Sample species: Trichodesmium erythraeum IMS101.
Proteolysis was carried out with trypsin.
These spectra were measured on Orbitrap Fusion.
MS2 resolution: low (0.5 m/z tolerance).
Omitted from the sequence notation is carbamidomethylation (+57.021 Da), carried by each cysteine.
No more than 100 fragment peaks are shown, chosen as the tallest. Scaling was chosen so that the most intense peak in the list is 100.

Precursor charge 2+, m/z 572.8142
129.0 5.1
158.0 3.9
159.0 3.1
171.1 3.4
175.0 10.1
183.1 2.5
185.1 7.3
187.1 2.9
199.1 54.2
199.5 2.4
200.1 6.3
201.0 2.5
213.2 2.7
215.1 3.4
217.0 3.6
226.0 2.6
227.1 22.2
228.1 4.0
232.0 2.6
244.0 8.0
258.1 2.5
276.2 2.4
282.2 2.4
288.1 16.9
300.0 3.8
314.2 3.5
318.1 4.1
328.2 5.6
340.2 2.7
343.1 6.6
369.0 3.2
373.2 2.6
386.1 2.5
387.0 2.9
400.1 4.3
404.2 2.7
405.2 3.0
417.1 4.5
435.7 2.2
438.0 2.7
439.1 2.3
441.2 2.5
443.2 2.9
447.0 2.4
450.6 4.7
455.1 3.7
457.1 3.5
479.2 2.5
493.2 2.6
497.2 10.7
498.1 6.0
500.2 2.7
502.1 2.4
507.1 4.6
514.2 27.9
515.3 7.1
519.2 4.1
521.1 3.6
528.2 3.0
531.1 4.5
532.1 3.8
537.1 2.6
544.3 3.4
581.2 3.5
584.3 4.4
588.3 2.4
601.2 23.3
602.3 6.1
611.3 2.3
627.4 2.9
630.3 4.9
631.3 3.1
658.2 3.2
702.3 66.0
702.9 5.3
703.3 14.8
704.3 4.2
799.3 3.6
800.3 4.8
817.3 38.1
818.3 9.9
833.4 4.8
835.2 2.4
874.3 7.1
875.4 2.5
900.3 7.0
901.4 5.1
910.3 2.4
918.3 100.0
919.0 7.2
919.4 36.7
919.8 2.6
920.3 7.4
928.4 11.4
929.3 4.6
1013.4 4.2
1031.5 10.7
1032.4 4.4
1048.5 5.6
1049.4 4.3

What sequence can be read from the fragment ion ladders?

The precursor at m/z 572.8142 with charge 2+ has a neutral mass of 1143.614 Da.

Reading from the C-terminal end, the y series starts at water plus a proton (19.018):
y1 175.0: +156.0 = R
y2 288.1: +113.1 = L/I
y3 417.1: +129.0 = E
y4 514.2: +97.1 = P
y5 601.2: +87.0 = S
y6 702.3: +101.1 = T
y7 817.3: +115.0 = D
y8 918.3: +101.0 = T
y9 1031.5: +113.2 = L/I
Going from the last y ion to the whole peptide (MH+): 113.1 = L/I

Series: b; read from: N-terminus; start: a proton (1.007):
b2 227.1: +226.1 = a mass that would fit E + P, or L/I + L/I
b3 328.2: +101.1 = T
b4 443.2: +115.0 = D
b5 544.3: +101.1 = T

Match = LLTDTSPELR, mass (calc.) = 1143.614 Da. The ladders do not distinguish L from I.

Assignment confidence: confident
What each peak is: y8 = 918.3 | y6 = 702.3 | a2 = 199.1 | y7 = 817.3 | y4 = 514.2 | y5 = 601.2 | b2 = 227.1 | y2 = 288.1 | y9 = 1031.5 | y4-NH3 = 497.2 | y1 = 175.0 | y7 M+1 = 818.3 | y4 M+1 = 515.3 | y8-H2O = 900.3 | y5 M+1 = 602.3 | b3 = 328.2 | y7-NH3 = 800.3 | y3 = 417.1 | y9 M+1 = 1032.4 | y9-H2O = 1013.4 | y1-NH3 = 158.0 | y7-H2O = 799.3 | b5 = 544.3 | b4 = 443.2